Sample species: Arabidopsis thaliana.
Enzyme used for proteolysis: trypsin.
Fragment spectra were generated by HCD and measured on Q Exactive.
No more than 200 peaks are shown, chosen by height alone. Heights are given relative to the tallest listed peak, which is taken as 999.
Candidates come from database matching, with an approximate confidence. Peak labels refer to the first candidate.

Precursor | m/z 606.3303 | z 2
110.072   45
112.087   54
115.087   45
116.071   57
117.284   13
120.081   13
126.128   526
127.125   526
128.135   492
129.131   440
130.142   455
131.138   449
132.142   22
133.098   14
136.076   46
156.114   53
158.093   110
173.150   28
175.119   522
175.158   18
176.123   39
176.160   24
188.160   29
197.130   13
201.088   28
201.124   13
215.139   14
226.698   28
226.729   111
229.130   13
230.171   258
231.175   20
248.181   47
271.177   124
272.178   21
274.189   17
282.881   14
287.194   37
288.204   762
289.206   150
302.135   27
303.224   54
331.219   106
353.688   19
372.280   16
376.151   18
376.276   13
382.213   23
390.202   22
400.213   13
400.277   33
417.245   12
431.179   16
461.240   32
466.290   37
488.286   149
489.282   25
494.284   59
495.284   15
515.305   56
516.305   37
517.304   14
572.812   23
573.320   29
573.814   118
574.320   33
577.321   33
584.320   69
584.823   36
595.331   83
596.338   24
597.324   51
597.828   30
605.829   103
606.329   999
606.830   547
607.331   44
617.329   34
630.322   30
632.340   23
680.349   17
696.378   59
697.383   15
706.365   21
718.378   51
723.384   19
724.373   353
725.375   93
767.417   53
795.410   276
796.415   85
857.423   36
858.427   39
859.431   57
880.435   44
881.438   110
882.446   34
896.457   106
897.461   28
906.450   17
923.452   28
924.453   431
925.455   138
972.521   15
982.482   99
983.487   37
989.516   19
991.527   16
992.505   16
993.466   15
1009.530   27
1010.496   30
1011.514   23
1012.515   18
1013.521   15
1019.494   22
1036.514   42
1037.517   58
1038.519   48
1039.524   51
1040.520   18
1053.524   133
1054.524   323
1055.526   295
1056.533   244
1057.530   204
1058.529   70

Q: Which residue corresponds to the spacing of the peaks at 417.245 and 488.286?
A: It works out to 71.041, which fits alanine (A) (residue mass 71.037).

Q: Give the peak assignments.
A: Imm-R-NH3 112.087 | reporter 126.128 | reporter 127.125 | reporter 128.135 | reporter 129.131 | reporter 130.142 | reporter 131.138 | reporter isotope 132.142 | Imm-Y 136.076 | y_1-NH3 158.093 | y_1 175.119 | y_1 isotope 176.123 | int EA 201.088 | cleaved tag 230.171 | cleaved tag isotope 231.175 | y_2-NH3 271.177 | y_2-NH3 isotope 272.178 | y_2 288.204 | y_2 isotope 289.206 | int TEA 302.135 | a_1 303.224 | b_1 331.219 | y_3 417.245 | int TEAE 431.179 | a_2 466.290 | y_4 488.286 | y_4 isotope 489.282 | b_2 494.284 | b_2 isotope 495.284 | b_3-H2O 577.321 | b_3 595.331 | b_3 isotope 596.338 | precursor-H2O++ 597.324 | precursor-H2O++ isotope 597.828 | precursor++ 606.329 | precursor++ isotope 606.830 | precursor++ 2nd isotope 607.331 | y_5 617.329 | a_4 696.378 | a_4 isotope 697.383 | b_4-H2O 706.365 | y_6 718.378 | b_4 724.373 | b_4 isotope 725.375 | a_5 767.417 | b_5 795.410 | b_5 isotope 796.415 | y_7 881.438 | y_7 isotope 882.446 | a_6 896.457 | a_6 isotope 897.461 | b_6-H2O 906.450 | b_6 924.453 | b_6 isotope 925.455

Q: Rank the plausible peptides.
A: (tmt)-TYTEAEIR
Chance of being right: 99%

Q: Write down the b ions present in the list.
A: b1, b2, b3, b4, b5 and b6.

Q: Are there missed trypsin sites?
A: Missed cleavages: none.